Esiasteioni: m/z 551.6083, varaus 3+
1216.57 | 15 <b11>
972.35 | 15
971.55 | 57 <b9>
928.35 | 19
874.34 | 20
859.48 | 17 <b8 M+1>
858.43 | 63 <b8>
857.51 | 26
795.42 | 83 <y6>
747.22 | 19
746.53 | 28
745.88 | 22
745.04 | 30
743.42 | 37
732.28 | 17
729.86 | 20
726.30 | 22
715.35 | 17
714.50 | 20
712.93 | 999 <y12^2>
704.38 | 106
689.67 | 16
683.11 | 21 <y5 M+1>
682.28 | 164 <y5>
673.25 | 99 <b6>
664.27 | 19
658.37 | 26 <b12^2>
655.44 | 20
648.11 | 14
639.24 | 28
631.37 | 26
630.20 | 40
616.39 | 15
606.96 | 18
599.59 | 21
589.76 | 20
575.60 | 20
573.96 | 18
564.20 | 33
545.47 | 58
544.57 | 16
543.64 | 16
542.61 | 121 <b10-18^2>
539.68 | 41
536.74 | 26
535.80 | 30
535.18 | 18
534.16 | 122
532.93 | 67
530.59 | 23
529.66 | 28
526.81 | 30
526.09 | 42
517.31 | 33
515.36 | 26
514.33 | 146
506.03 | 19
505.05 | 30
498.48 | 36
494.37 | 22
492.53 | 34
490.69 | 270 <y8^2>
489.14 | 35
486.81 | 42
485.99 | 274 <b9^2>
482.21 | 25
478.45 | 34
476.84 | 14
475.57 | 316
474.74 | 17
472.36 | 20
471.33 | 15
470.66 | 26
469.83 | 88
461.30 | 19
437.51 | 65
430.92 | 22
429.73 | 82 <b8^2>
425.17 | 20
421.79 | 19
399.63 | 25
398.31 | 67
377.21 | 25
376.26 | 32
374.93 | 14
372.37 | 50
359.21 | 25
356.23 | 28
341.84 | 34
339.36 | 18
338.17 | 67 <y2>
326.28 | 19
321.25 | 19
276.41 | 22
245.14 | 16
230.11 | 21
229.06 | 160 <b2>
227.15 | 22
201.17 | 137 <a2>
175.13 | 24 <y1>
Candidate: DLPEAFGQLMNVYR
Confidence: 99%
Modifications: none
Formula: C74H113N19O22S
Monoisotopic mass: 1651.8028 Da
Error: +0.1 ppm
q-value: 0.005
Species: Paratrimastix pyriformis
Order not shown by the fragments: D1-L2, P3-F6, G7-Q8, M10-N11

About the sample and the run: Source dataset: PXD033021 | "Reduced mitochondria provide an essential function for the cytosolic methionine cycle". Organism: Paratrimastix pyriformis. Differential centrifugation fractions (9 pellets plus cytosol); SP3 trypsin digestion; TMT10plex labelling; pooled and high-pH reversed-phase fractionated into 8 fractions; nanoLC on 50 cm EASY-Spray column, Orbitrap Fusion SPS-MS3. The proteins were cleaved with trypsin. Spectra from Orbitrap Fusion, fragmentation method CID. Low-resolution MS/MS; allow 0.5 m/z on fragment masses.